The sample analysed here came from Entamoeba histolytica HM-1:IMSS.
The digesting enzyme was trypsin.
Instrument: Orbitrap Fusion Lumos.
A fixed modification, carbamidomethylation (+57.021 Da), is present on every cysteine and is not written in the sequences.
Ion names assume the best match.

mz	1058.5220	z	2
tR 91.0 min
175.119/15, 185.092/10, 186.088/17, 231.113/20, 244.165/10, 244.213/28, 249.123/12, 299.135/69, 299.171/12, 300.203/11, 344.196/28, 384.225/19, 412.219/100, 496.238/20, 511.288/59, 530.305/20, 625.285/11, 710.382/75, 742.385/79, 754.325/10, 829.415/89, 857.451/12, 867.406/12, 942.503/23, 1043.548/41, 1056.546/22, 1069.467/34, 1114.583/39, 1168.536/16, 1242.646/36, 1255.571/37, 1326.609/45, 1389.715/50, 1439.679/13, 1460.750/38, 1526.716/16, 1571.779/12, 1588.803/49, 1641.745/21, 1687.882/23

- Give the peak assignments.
  y4 (496.238); y5 +E (625.285); y6 +E (754.325); y7 +L (867.406); y9 +SD (1069.467); y10 +V (1168.536); y11 +S (1255.571); y12 +A (1326.609); y13 +L (1439.679); y14 +S (1526.716); y15 +D (1641.745); b2 +FT (249.123); b2-H2O (231.113); b3-H2O (344.196)

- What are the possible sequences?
  FTLLDSLASVSDLEESFDK
Conf.: 99%

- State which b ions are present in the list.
  b2.

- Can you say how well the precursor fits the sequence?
  The mass error is +1.7 ppm, as the calculated m/z is 1058.5202.